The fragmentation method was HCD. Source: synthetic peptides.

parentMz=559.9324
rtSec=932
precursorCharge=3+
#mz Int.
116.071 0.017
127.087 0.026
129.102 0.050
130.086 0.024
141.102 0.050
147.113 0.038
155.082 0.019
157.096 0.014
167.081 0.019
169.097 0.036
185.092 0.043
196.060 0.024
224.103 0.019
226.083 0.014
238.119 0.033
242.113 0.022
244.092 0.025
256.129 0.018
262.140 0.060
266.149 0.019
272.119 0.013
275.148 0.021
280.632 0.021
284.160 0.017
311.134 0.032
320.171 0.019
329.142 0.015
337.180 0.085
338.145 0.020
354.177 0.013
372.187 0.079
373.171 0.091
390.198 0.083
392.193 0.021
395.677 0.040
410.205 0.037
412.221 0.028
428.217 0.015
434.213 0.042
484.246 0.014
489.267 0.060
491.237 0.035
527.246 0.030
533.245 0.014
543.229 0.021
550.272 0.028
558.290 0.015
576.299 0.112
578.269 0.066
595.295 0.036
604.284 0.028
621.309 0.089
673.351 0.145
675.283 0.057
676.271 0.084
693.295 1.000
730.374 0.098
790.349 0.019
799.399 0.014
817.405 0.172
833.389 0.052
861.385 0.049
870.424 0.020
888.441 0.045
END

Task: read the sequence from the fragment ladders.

Converting the precursor at m/z 559.9324 (3+) to neutral mass gives 1676.775 Da.

Take water plus a proton (19.018) as the start and read the y series from the C-terminus:
y1 147.113: +128.095 = K
y2 262.140: +115.027 = D
y3 390.198: +128.058 = Q
y4 489.267: +99.069 = V
y5 576.299: +87.032 = S
y6 673.351: +97.052 = P
y7 730.374: +57.023 = G
y8 817.405: +87.031 = S
y9 888.441: +71.036 = A
Beyond the last y ion, up to the whole peptide (MH+): 789.34 = an unresolved gap

From the N-terminus, the b series, with one proton (1.007) as its origin:
b2 320.171: +319.164 = a mass that would fit R + Y
b3 434.213: +114.042 = N
b4 491.237: +57.024 = G
b5 578.269: +87.032 = S
b6 693.295: +115.026 = D
b7 790.349: +97.054 = P
b8 861.385: +71.036 = A

What the steps support is <gap 319.164>NGSDPASGPSVQDK; they leave the rest open.

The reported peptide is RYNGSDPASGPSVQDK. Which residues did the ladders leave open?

RY accounts for the 319.164 gap (calc. 319.164).
Peptide mass: 1676.775 Da (calculated).

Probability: 99%
Ions assigned: 147.113 y_1, 262.140 y_2, 390.198 y_3, 489.267 y_4, 576.299 y_5, 673.351 y_6, 337.180 y_6^2, 730.374 y_7, 817.405 y_8, 888.441 y_9, 320.171 b_2, 434.213 b_3, 491.237 b_4, 578.269 b_5, 693.295 b_6, 790.349 b_7, 395.677 b_7^2, 861.385 b_8, 129.102 y_1-H2O, 130.086 y_1-NH3, 372.187 y_3-H2O, 373.171 y_3-NH3, 558.290 y_5-H2O, 799.399 y_8-H2O, 870.424 y_9-H2O, 484.246 y_10-H2O^2, 280.632 b_5-H2O^2, 675.283 b_6-H2O, 676.271 b_6-NH3, 338.145 b_6-H2O^2, 550.272 a_5, 833.389 a_8, 127.087 internal GP-CO, 141.102 internal PA-CO, 155.082 internal GP, 157.096 internal PS-CO, 167.081 internal PS-H2O, 169.097 internal PA, 185.092 internal PS, 224.103 internal SGP-H2O, 238.119 internal PAS-H2O, 242.113 internal SGP, 244.092 internal QD, 256.129 internal PAS, 266.149 internal PSV-H2O, 284.160 internal PSV, 410.205 internal PASGP, 412.221 internal PSVQ, 527.246 internal PSVQD